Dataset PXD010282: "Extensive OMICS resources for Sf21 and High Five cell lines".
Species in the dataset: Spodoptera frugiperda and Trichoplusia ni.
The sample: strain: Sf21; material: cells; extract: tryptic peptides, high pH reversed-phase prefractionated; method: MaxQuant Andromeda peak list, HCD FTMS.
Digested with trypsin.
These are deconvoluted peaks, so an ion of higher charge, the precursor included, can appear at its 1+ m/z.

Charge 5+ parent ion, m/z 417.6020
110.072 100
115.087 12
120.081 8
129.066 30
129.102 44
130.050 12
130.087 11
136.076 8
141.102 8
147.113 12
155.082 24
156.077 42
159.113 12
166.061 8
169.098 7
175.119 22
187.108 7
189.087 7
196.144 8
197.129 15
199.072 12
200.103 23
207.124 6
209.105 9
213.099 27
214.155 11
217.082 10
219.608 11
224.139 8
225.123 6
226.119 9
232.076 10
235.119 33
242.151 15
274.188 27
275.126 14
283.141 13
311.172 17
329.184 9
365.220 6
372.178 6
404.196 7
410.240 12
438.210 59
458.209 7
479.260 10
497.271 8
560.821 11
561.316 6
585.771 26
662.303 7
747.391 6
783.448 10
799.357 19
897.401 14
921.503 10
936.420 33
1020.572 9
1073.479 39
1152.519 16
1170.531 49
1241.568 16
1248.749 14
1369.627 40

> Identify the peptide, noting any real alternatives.
QLSVSEAGAAPHHHSHPQGH
Match probability: 99%
Alternative assignments: none in contention

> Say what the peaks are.
110.072,imm. H
438.210,y4+
1170.531,y10+
156.077,y1+
1369.627,y13+
1073.479,y9+
936.420,y8+
235.119,internal PH
129.066,internal AG
213.099,y2+
585.771,y10++
200.103,internal AGA
799.357,y7+
311.172,b3-H2O+
1152.519,y10-H2O+
1241.568,y11+
242.151,b2+
275.126,internal HH
283.141,internal PQG
410.240,b4-H2O+
159.113,internal SV-CO
199.072,internal SE-H2O
214.155,a2+
219.608,y4++
217.082,internal SE
329.184,b3+
226.119,internal PQ
497.271,b5-H2O+
141.102,internal AP-CO
224.139,b2-H2O+
189.087,internal SE-CO
169.098,internal AP
662.303,y6+
187.108,internal SV
225.123,b2-NH3+
207.124,internal PH-CO
372.178,internal PHH